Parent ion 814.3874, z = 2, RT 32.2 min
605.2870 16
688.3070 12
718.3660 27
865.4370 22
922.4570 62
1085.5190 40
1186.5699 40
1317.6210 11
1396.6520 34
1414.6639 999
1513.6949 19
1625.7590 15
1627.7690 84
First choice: NVPMTYGFIEATER
Assignment confidence: firm
Elemental formula: C72H110N18O23S | Calculated monoisotopic mass: 1626.7712 Da | Precursor error: -6.7 ppm | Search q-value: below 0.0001 | Source protein: O-methyltransferase C-terminal domain-containing protein (PDIGIT_LOCUS4774, A0A9W4UBK7) | Protein's organism: Periconia digitata | Observed mass: 1626.760 Da | Order not fixed by the main ion series: N1-V2, E10-R14
Interpreted peaks:
  605.2870 y5
  718.3660 y6
  865.4370 y7
  922.4570 y8
  1085.5190 y9
  1186.5699 y10
  1317.6210 y11
  1414.6639 y12
  1396.6520 y12-18
  688.3070 b6-18
  1627.7690 parent

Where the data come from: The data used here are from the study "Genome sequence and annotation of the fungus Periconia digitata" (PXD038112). The sample was obtained from Periconia digitata. Mycelium ground in liquid nitrogen, sequential Tris/NaCl/urea/guanidine extraction, reduction, alkylation, trypsin digestion, C18 cleanup; nanoUHPLC timsTOF Pro PASEF DDA, Aurora C18 column, 57 min gradient. Sample conditions: strain: Y3 (CNCM I-4278); material: mycelium. Enzyme used for proteolysis: trypsin. Instrument: timsTOF Pro.